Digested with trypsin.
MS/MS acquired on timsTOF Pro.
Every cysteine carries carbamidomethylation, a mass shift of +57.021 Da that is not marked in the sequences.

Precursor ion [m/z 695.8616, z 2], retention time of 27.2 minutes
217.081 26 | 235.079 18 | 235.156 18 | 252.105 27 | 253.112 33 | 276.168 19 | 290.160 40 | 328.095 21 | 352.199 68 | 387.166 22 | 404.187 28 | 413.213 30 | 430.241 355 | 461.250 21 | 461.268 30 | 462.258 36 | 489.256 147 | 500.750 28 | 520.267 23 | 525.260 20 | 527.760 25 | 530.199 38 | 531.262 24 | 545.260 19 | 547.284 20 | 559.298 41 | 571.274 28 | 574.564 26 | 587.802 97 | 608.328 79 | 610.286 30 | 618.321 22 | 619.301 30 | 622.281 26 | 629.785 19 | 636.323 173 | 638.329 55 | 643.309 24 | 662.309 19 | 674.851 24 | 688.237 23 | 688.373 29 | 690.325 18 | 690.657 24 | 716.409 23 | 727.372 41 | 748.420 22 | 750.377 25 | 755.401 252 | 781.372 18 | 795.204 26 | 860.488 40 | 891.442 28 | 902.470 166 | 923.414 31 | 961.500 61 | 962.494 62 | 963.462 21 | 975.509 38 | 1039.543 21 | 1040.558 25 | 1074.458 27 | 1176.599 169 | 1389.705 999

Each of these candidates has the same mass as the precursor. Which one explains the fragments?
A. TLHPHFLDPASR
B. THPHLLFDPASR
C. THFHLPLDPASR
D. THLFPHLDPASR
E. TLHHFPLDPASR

Chosen: E (TLHHFPLDPASR).

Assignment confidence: 99%
Marked peaks: b3 at 352.199 | y4-NH3 at 413.213 | y4 at 430.241 | b4 at 489.256 | y9++ at 520.267 | y5 at 545.260 | a5 at 608.328 | b5-H2O at 618.321 | b5 at 636.323 | y7 at 755.401 | y8 at 902.470 | b8 at 961.500 | y9 at 1039.543 | y10 at 1176.599